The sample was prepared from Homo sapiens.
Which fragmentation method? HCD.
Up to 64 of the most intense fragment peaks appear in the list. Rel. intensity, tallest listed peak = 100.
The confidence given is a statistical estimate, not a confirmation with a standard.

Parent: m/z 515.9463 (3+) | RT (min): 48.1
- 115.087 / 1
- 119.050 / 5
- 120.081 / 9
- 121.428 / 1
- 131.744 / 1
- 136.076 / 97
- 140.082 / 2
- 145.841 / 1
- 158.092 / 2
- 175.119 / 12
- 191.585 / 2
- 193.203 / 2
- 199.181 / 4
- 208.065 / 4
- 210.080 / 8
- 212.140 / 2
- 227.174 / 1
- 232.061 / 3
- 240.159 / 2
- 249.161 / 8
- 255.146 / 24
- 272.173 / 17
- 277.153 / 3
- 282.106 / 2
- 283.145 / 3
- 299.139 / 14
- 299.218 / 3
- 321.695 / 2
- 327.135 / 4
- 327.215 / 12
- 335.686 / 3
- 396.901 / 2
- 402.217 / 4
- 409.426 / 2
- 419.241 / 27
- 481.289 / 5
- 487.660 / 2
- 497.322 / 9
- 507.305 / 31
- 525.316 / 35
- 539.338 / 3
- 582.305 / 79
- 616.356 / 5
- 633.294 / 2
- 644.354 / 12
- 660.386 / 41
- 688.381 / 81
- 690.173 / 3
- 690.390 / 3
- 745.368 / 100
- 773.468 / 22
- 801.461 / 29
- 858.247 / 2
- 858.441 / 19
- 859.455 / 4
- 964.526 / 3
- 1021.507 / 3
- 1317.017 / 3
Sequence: RGIPTYIYYFPR, probability 99%
Mods: none
Molecular formula: C76H108N18O17
Precursor error: +2.0 ppm
Intensity explained: 86%
Protein: Chromodomain-helicase-DNA-binding protein 1-like (CHD1L, Q86WJ1)
Residues: 866-877
Peaks accounted for: {"y1": 175.119, "y2": 272.173, "y3": 419.241, "y4": 582.305, "y5": 745.368, "y7": 1021.507, "b3": 327.215, "b5": 525.316, "b6": 688.381, "b7": 801.461, "b8": 964.526, "y1-NH3": 158.092, "y2-NH3": 255.146, "y3-NH3": 402.217, "y4-NH3(2+)": 283.145, "b5-H2O": 507.305, "b6-H2O(2+)": 335.686, "a3": 299.218, "a5": 497.322, "a6": 660.386, "a7": 773.468, "internal-YI-CO": 249.161, "internal-YI": 277.153, "internal-YY-CO": 299.139, "internal-YY": 327.135, "immonium F": 120.081, "immonium Y": 136.076}